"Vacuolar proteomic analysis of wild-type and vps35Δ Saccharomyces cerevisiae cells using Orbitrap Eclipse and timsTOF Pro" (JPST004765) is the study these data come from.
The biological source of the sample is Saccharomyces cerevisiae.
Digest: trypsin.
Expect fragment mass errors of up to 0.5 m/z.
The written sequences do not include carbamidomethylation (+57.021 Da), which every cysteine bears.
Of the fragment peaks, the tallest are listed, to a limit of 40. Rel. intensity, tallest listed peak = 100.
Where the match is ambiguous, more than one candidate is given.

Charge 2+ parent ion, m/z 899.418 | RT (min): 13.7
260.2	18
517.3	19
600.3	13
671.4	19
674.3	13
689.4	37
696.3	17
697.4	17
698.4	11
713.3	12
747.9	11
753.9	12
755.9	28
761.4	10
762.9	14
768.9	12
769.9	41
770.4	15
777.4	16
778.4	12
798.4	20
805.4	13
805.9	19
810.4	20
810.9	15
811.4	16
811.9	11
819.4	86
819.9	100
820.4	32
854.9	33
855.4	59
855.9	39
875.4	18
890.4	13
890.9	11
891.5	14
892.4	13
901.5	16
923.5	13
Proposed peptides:
1. MISQGTAGEGDKDTFVAA [90%]
Mods: none; Source protein: Alpha-1,2-mannosyltransferase MNN5 (MNN5, P46982); Species: Saccharomyces cerevisiae; Measured neutral mass: 1796.821 Da; Termini: one end was not made by the enzyme; Residues whose order the peaks leave open: M1-I2, S3-G5, T6-A7, G8-E9, G10-F15
Assigned peaks:
260.2 → y3
517.3 → b5
600.3 → b6-H2O
671.4 → b7-H2O
689.4 → b7
769.9 → b15^2
777.4 → y16^2
819.4 → b16^2
854.9 → b17^2
875.4 → b9
890.4 → parent-H2O^2
923.5 → y9